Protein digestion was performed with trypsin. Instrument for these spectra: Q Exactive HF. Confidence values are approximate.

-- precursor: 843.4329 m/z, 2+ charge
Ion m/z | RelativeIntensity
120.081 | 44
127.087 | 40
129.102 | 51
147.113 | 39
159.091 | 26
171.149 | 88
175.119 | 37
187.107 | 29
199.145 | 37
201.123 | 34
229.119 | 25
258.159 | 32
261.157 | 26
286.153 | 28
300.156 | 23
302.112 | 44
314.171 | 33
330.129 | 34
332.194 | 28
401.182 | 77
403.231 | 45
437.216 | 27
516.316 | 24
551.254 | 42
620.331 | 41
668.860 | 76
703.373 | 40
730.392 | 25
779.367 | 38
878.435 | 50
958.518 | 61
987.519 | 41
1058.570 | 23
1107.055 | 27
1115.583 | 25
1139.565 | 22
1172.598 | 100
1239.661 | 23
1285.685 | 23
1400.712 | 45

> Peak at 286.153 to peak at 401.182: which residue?
The distance between the peaks is 115.029, which fits the residue mass of aspartate (D), 115.027.

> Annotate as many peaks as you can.
175.119 y(1), 703.373 y(6), 987.519 y(9), 1058.570 y(10), 1115.583 y(11), 1172.598 y(12), 1285.685 y(13), 1400.712 y(14), 286.153 b(2), 401.182 b(3), 258.159 a(2), 314.171 internal EAI, 159.091 Imm-W

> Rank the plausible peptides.
1. VWDLGGANAVTNEAIR 99%

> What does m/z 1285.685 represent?
The ion y(13) accounts for m/z 1285.685: the last 13 residues (LGGANAVTNEAIR), charge 1+.

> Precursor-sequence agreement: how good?
The error is -1.2 ppm relative to the theoretical m/z of 843.4339.

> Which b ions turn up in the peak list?
b2 and b3.

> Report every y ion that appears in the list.
y1, y6, y9, y10, y11, y12, y13 and y14.